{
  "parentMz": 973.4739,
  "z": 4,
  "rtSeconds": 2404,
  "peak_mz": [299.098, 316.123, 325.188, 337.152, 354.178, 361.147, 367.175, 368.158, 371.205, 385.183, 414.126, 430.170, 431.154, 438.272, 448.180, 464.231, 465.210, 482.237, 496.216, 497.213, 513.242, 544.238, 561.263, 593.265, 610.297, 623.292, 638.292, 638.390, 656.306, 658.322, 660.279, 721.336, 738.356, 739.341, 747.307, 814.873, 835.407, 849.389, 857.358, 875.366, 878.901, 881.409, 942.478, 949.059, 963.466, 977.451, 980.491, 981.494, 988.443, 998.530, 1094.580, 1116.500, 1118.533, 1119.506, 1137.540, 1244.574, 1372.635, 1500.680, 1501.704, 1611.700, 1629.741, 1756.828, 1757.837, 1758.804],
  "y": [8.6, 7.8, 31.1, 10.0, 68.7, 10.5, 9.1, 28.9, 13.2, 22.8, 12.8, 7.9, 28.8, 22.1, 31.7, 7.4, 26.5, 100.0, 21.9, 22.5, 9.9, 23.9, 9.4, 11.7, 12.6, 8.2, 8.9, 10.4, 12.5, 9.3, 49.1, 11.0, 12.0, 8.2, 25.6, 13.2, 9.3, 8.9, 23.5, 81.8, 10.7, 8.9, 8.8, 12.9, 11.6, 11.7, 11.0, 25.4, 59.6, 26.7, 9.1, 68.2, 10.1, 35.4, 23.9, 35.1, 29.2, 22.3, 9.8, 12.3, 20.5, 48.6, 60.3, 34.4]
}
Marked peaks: 482.237 int. QQQP, 875.366 b8+, 354.178 int. QQP, 1116.500 b10+, 1757.837 b15+ M+1, 988.443 b9+, 660.279 b6+, 1756.828 b15+, 1119.506 b19++, 1244.574 b11+, 448.180 y4+, 325.188 int. PQV, 1372.635 b12+, 431.154 y4-NH3+, 998.530 y9+, 747.307 b7+, 981.494 y9-NH3+, 544.238 y5-NH3+, 857.358 b8-H2O+, 385.183 int. QQQ, 497.213 b5+, 1500.680 b13+, 438.272 int. PQVI, 814.873 b14++, 656.306 int. PQQQSS, 1611.700 b14-NH3+, 878.901 b15++, 361.147 y3+, 638.390 int. PQVIIS, 513.242 int. QQQQ, 561.263 y5+, 430.170 y4-H2O+, 316.123 int. SNN
Call: HGSTNYSQLQQQQQQPQQQPQQQSSPQVIISNNN, probability 90%
Calculated mass: 3889.8328 Da
Precursor error: +8.7 ppm
Matched intensity: 72%
Backbone bonds with an ion: 16 of 33
Precursor neutral mass: 3889.866 Da
Termini: one end was not made by the enzyme
Residues the ladder does not order: H1-N5, P16-Q19, P20-S25, P26-I29

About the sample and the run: The sample comes from Dictyostelium discoideum. Peptides were generated by digestion with trypsin. How were the spectra acquired? On Q Exactive, using HCD.